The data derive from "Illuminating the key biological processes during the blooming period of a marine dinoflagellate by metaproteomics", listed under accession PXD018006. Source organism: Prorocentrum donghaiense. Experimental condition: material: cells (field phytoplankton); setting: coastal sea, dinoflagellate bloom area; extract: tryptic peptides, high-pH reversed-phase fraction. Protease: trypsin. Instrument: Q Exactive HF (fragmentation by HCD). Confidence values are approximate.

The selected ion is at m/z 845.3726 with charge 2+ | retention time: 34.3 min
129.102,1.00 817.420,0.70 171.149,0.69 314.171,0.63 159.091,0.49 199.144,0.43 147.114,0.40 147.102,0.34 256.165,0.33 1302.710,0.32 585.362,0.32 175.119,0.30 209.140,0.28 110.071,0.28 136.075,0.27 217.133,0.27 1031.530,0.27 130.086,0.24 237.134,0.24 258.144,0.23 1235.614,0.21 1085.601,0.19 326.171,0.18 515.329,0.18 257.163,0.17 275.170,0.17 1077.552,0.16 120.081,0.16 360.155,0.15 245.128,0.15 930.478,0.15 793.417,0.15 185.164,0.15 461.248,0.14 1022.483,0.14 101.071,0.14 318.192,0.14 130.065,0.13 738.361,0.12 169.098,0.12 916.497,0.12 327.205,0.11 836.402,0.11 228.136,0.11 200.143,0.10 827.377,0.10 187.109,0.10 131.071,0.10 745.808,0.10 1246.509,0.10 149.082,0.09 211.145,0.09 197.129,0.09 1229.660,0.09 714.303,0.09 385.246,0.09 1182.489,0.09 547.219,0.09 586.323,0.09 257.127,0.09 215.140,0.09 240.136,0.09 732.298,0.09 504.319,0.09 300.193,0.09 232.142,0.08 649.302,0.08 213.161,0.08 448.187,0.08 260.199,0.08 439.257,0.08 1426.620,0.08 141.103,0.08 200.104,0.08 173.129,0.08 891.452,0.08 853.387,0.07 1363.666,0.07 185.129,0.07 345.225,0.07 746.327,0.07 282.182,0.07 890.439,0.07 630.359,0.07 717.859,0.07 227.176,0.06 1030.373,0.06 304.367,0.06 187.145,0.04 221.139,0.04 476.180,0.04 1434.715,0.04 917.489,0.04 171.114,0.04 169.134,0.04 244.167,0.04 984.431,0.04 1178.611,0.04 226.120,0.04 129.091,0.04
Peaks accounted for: y(1) 147.11, y(2) 275.17, y(3) 461.25, y(5) 738.36, y(6) 853.39, y(7) 984.43, y(9) 1246.51, y(11)^2 745.81, b(2) 200.14, y(1)-H2O 129.10, y(1)-NH3 130.09, y(2)-H2O 257.16, y(2)-NH3 258.14, y(9)-CH4SO 1182.49, y(11)-CH4SO 1426.62, imm. Q 101.07, imm. F 120.08, imm. Y 136.08, imm. W 159.09
Putative peptide: KAPFDM(+15.99)MDNYWQK, very likely, 90%; else KAPFDMM(+15.99)DNYWQK, long shot, 10%
Modifications: oxidation on M6
Formula: C76H108N18O22S2
Protein match: Histidine kinase/HSP90-like ATPase domain-containing protein (PCOR1329_LOCUS69504, A0ABN9WQ13)
Order taken from the database: K1-A2, P3-F4, D5-M6, N9-Y10